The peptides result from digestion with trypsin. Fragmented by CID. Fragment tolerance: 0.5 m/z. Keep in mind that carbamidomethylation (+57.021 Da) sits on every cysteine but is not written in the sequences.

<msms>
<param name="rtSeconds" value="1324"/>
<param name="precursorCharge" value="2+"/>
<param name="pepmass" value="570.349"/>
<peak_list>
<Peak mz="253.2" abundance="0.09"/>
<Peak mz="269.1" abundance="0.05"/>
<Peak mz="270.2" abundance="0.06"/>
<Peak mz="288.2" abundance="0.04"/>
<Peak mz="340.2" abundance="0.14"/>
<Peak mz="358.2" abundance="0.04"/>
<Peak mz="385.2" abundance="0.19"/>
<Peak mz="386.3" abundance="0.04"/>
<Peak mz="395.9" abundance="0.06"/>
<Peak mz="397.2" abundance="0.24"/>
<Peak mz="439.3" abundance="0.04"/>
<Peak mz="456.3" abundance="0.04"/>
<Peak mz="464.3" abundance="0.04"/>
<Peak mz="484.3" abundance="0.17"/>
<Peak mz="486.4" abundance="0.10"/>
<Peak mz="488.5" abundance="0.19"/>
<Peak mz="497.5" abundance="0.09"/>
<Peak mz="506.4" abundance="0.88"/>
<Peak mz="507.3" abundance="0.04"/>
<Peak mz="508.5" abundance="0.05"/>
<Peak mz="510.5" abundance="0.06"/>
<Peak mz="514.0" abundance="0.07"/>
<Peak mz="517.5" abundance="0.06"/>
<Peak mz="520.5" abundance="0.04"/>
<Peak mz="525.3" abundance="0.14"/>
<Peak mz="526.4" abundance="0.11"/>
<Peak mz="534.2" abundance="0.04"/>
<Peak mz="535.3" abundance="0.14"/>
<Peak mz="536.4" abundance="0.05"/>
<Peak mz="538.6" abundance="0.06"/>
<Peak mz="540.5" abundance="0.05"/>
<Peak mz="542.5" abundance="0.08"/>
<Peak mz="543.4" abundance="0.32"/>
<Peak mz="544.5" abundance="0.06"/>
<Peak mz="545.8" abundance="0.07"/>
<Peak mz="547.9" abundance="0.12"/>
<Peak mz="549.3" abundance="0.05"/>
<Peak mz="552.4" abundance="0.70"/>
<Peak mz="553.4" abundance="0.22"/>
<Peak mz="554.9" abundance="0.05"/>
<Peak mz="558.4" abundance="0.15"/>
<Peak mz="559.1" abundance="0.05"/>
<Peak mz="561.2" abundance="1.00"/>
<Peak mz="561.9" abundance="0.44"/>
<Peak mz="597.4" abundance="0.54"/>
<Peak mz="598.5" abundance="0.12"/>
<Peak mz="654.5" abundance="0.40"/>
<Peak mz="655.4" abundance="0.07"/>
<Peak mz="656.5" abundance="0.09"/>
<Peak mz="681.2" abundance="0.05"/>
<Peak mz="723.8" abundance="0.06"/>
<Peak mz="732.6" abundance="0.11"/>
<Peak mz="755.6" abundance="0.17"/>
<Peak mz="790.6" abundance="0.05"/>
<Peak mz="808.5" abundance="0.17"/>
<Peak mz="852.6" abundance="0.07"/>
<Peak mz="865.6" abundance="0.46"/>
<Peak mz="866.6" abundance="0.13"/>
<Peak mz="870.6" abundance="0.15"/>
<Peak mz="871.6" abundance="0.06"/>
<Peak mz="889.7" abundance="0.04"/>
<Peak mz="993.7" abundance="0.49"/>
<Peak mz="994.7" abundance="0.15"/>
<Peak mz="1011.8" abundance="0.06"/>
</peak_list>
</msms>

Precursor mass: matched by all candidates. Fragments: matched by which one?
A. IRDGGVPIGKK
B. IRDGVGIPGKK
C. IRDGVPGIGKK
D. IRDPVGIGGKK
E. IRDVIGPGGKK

The answer is IRDVIGPGGKK, option E. Matched ions (b and y): 11 for A, 11 for B, 9 for C, 10 for D and 15 for E.

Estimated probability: 0.99
Fragment matches:
  486.4 y5
  543.4 y6
  656.5 y7
  755.6 y8
  870.6 y9
  514.0 y10(2+)
  270.2 b2
  385.2 b3
  484.3 b4
  597.4 b5
  654.5 b6
  808.5 b8
  865.6 b9
  993.7 b10
  497.5 b10(2+)
  852.6 y9-H2O
  253.2 b2-NH3
  790.6 b8-H2O
  456.3 a4
  561.2 precursor-H2O(2+)
  386.3 b3 iso1
  544.5 y6 iso1
  598.5 b5 iso1
  655.4 b6 iso1
  866.6 b9 iso1
  871.6 y9 iso1
  994.7 b10 iso1